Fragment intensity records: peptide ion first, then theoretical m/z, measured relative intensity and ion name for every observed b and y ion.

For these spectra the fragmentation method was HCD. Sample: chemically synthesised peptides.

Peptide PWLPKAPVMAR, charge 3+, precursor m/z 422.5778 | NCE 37
	175.119(39%) y(1)
	246.156(9%) y(2)
	284.139(70%) b(2)
	287.163(26%) y(5)(2+)
	347.208(1%) b(6)(2+)
	377.197(56%) y(3)
	386.729(4%) y(7)(2+)
	397.223(19%) b(3)
	435.255(5%) y(8)(2+)
	476.265(56%) y(4)
	494.276(4%) b(4)
	573.318(100%) y(5)
	644.355(45%) y(6)
	693.408(1%) b(6)
	772.450(13%) y(7)
	869.503(21%) y(8)

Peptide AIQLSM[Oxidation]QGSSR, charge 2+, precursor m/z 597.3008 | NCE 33
	175.119(12%) y(1)
	185.128(54%) b(2)
	262.151(8%) y(2)
	313.187(93%) b(3)
	341.153(7%) y(6)(2+)
	349.183(12%) y(3)
	384.669(9%) y(7)(2+)
	406.204(44%) y(4)
	426.271(8%) b(4)
	505.240(10%) y(9)(2+)
	513.303(3%) b(5)
	534.263(41%) y(5)
	561.782(2%) y(10)(2+)
	681.298(43%) y(6)
	768.331(100%) y(7)
	881.415(92%) y(8)
	1009.473(49%) y(9)

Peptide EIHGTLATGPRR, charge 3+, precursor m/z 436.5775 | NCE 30
	175.119(9%) y(1)
	329.193(2%) y(6)(2+)
	380.193(8%) b(3)
	385.735(4%) y(7)(2+)
	436.259(11%) y(8)(2+)
	464.770(100%) y(9)(2+)
	533.299(46%) y(10)(2+)

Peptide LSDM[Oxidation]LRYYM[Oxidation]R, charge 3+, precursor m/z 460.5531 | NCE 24
	175.119(1%) y(1)
	201.123(4%) b(2)
	316.150(1%) b(3)
	322.154(1%) y(2)
	366.689(1%) b(6)(2+)
	402.695(1%) y(5)(2+)
	459.237(1%) y(6)(2+)
	463.186(1%) b(4)
	485.218(1%) y(3)
	532.754(5%) y(7)(2+)
	590.268(30%) y(8)(2+)
	633.784(100%) y(9)(2+)
	648.281(1%) y(4)

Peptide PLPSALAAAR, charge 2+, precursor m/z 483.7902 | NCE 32
	175.119(3%) y(1)
	211.144(14%) b(2)
	246.156(1%) y(2)
	251.161(1%) y(5)(2+)
	308.197(1%) b(3)
	317.193(3%) y(3)
	378.722(38%) y(8)(2+)
	388.230(9%) y(4)
	395.229(1%) b(4)
	435.264(2%) y(9)(2+)
	466.266(1%) b(5)
	501.314(8%) y(5)
	572.352(16%) y(6)
	579.350(1%) b(6)
	659.383(28%) y(7)
	756.436(100%) y(8)
	869.520(3%) y(9)

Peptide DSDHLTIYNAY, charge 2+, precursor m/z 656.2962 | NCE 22
	182.081(70%) y(1)
	253.118(54%) y(2)
	367.161(16%) y(3)
	455.152(3%) b(4)
	473.219(14%) b(8)(2+)
	530.241(95%) b(9)(2+)
	565.759(100%) b(10)(2+)
	568.236(12%) b(5)
	643.309(2%) y(5)
	669.284(28%) b(6)
	782.368(74%) b(7)
	945.431(69%) b(8)
	1059.474(83%) b(9)
	1130.511(72%) b(10)

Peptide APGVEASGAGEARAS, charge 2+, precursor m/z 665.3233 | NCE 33
	106.050(1%) y(1)
	169.097(25%) b(2)
	177.087(1%) y(2)
	226.119(45%) b(3)
	325.187(35%) b(4)
	333.188(4%) y(3)
	403.194(1%) y(9)(2+)
	404.225(26%) y(4)
	454.230(33%) b(5)
	503.233(1%) y(11)(2+)
	525.267(9%) b(6)
	533.268(4%) y(5)
	552.768(1%) y(12)(2+)
	577.283(7%) b(13)(2+)
	581.278(1%) y(13)(2+)
	590.289(25%) y(6)
	612.299(5%) b(7)
	612.802(3%) b(14)(2+)
	629.805(98%) y(14)(2+)
	661.326(15%) y(7)
	669.320(4%) b(8)
	718.348(48%) y(8)
	740.357(3%) b(9)
	797.379(1%) b(10)
	805.380(77%) y(9)
	876.417(80%) y(10)
	926.421(2%) b(11)
	1005.460(100%) y(11)
	1104.528(12%) y(12)
	1161.549(45%) y(13)
	1258.602(2%) y(14)